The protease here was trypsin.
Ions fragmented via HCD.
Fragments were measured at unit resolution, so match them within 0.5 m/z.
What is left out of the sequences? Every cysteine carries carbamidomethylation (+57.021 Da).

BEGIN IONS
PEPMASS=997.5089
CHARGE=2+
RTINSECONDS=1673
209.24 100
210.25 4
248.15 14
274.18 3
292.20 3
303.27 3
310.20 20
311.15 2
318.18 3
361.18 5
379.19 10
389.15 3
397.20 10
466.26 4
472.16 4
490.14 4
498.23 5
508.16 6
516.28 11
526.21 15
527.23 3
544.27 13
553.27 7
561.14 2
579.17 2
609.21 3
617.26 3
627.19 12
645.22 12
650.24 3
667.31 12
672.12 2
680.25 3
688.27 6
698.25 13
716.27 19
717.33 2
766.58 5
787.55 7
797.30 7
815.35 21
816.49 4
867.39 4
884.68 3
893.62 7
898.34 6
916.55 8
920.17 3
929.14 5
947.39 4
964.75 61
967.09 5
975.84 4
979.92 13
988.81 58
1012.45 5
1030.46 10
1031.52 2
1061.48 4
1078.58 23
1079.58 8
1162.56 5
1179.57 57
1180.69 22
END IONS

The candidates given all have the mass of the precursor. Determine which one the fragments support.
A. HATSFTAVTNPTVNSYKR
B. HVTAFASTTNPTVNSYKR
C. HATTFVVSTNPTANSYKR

Pick A, HATSFTAVTNPTVNSYKR. Compare the matched b and y ions: 20 for A, 14 for B and 9 for C.

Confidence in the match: 0.99
Peak annotations: 303.27: y2 | 466.26: y3 | 553.27: y4 | 667.31: y5 | 766.58: y6 | 867.39: y7 | 964.75: y8 | 1078.58: y9 | 1179.57: y10 | 893.62: y16^2+ | 929.14: y17^2+ | 209.24: b2 | 310.20: b3 | 397.20: b4 | 544.27: b5 | 645.22: b6 | 716.27: b7 | 815.35: b8 | 916.55: b9 | 1030.46: b10 | 650.24: y5-NH3 | 1061.48: y9-NH3 | 1162.56: y10-NH3 | 292.20: b3-H2O | 379.19: b4-H2O | 526.21: b5-H2O | 627.19: b6-H2O | 698.25: b7-H2O | 797.30: b8-H2O | 898.34: b9-H2O | 1012.45: b10-H2O | 516.28: a5 | 617.26: a6 | 688.27: a7 | 787.55: a8 | 988.81: parent-H2O^2+ | 527.23: b5-H2O iso1 | 717.33: b7 iso1 | 816.49: b8 iso1 | 1031.52: b10 iso1 | 1079.58: y9 iso1 | 1180.69: y10 iso1